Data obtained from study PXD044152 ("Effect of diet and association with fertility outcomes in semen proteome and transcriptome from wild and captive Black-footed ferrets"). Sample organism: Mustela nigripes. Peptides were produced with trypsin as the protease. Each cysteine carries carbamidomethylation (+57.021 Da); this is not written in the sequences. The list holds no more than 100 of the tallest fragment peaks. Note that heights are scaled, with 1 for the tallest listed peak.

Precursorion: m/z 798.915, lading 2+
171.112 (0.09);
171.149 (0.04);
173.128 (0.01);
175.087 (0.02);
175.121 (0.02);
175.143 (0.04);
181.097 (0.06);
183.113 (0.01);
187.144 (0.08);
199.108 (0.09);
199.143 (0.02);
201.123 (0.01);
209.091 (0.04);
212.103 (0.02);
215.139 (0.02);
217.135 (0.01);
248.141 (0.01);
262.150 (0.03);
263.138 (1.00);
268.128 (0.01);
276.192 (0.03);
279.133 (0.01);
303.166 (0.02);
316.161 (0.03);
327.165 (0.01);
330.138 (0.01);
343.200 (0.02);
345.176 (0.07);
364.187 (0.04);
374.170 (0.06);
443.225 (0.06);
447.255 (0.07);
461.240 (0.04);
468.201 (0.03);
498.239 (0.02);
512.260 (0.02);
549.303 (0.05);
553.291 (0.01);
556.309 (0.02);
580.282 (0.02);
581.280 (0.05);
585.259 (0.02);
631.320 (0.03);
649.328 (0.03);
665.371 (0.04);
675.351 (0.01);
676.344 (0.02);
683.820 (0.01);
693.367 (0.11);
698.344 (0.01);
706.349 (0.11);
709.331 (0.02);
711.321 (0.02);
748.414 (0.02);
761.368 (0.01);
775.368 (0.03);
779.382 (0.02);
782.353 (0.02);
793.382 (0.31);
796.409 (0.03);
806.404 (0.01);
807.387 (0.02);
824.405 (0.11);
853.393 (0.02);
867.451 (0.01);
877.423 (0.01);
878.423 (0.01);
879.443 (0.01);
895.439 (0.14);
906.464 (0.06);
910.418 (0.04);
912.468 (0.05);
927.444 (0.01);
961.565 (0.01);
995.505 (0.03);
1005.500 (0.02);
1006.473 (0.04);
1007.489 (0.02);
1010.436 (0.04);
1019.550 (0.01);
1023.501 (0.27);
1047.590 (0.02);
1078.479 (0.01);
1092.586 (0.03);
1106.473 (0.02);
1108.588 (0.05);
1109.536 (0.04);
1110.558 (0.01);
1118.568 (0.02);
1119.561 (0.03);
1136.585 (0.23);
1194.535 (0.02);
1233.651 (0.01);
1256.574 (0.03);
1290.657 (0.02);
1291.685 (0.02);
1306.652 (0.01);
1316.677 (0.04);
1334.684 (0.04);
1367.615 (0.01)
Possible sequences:
- IGSNALHMAQLPTPF (secure, 99%)
Modifications: none
Calculated monoisotopic mass: 1595.8130 Da
Cleavages seen: 10 of 14
Neutral mass: 1595.815 Da
Order taken from the database: I1-G2, S3-A5, P14-F15
Annotated peaks:
| m/z | ion |
|---|---|
| 171.112 | b2 |
| 181.097 | int(PT-H2O) |
| 199.108 | int(PT) |
| 263.138 | y2 |
| 330.138 | int(GSNA) |
| 364.187 | y3 |
| 443.225 | b5 |
| 461.240 | y4 |
| 468.201 | int(HMAQ) |
| 512.260 | b10^2 |
| 556.309 | b6 |
| 665.371 | a7 |
| 675.351 | b7-H2O |
| 676.344 | b7-NH3 |
| 693.367 | b7 |
| 796.409 | a8 |
| 806.404 | b8-H2O |
| 807.387 | b8-NH3 |
| 824.405 | b8 |
| 867.451 | a9 |
| 878.423 | b9-NH3 |
| 895.439 | b9 |
| 995.505 | a10 |
| 1005.500 | b10-H2O |
| 1006.473 | b10-NH3 |
| 1023.501 | b10 |
| 1108.588 | a11 |
| 1118.568 | b11-H2O |
| 1119.561 | b11-NH3 |
| 1136.585 | b11 |
| 1233.651 | b12 |
| 1316.677 | b13-H2O |
| 1334.684 | b13 |